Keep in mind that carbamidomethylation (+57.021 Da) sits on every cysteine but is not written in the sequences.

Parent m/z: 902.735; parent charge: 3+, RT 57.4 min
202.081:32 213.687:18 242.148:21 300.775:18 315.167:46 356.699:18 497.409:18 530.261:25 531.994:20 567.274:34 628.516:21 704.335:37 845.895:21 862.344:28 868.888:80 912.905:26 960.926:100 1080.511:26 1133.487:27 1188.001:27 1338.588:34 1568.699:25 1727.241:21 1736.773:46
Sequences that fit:
- NSLQNNDPSPATEEEGGYVHYQEK | strong, 90%
Modified residues: none; Matched intensity: 66%; Bond coverage: 9 of 23; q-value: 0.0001; Protein: Catalase (BATR1942_17545, A0ABM5M350); Species: Bacillus atrophaeus; Order not shown by the fragments: N1-S2, Q4-D7, P8-S9, P10-A11, T12-E13, G16-V19, Y21-K24
Ion assignments:
960.93	y17^2+
868.89	y15^2+
1736.77	y15
315.17	b3
704.34	y5
1338.59	y11
567.27	y4
202.08	b2
1188.00	y21-17^2+
1080.51	y9
1568.70	y13
242.15	internal LQ

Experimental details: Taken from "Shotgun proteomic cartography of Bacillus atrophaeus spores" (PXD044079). The sample is from Bacillus atrophaeus ATCC 9372. Shotgun proteomics was used to catalogue the proteome of Bacillus atrophaeus spores, a biological indicator used to test decontamination procedures. Four spore protein samples were analysed. Digestion: trypsin. Instrument = Q Exactive HF.